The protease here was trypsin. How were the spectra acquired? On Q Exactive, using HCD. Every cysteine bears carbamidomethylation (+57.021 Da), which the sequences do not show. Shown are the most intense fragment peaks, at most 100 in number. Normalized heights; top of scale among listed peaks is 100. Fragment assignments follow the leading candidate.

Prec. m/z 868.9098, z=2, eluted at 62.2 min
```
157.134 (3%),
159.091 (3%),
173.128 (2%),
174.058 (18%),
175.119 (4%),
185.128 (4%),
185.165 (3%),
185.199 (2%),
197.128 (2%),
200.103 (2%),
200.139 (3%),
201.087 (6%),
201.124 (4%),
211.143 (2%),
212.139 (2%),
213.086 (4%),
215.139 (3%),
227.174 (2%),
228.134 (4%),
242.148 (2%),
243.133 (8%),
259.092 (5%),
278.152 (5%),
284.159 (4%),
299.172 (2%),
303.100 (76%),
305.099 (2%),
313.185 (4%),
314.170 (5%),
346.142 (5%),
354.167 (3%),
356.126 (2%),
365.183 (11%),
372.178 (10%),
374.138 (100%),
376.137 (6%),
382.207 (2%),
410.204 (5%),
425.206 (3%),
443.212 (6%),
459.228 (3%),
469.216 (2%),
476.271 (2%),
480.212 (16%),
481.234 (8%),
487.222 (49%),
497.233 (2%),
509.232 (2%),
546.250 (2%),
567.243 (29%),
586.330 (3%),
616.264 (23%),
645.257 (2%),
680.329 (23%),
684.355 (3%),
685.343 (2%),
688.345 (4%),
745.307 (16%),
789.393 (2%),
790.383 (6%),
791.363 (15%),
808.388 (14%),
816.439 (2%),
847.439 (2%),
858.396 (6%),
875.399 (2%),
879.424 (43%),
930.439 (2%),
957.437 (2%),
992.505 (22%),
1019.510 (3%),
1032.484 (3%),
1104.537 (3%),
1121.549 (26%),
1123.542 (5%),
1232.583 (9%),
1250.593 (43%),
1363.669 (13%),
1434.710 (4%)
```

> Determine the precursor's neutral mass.
Evaluating 2 × (m/z − 1.00728) gives 1735.805 Da.

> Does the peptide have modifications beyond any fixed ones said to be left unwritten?
Yep: acetylation on the N-terminus.

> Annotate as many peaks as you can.
278.152 → y(2) +MK
365.183 → y(3) +S
480.212 → y(4) +D
567.243 → y(5) +S
680.329 → y(6) +L
808.388 → y(7) +Q
879.424 → y(8) +A
992.505 → y(9) +L
1121.549 → y(10) +E
1250.593 → y(11) +E
1363.669 → y(12) +I
1434.710 → y(13) +A
174.058 → b(1) +[Acetyl]-M
303.100 → b(2) +E
374.138 → b(3) +A
487.222 → b(4) +I
616.264 → b(5) +E
745.307 → b(6) +E
858.396 → b(7) +L
791.363 → y(7)-NH3
1232.583 → y(11)-H2O
356.126 → b(3)-H2O
469.216 → b(4)-H2O
346.142 → a(3)
459.228 → a(4)
157.134 → internal-AI-CO
173.128 → internal-LS-CO
185.128 → internal-AI
200.103 → internal-AQ
201.087 → internal-EA
201.124 → internal-LS
215.139 → internal-IE-CO
242.148 → internal-QL
243.133 → internal-IE
259.092 → internal-EE
313.185 → internal-LAQ
314.170 → internal-EAI
354.167 → internal-IEE-H2O
372.178 → internal-IEE
443.212 → internal-EAIE

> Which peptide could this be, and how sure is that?
[Acetyl]-MEAIEELAQLSDSMK, probability 99%

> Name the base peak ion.
The peak at m/z 374.138 is b(3): the first 3 residues (MEA), charge 1+.

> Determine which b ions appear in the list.
b1, b2, b3, b4, b5, b6 and b7.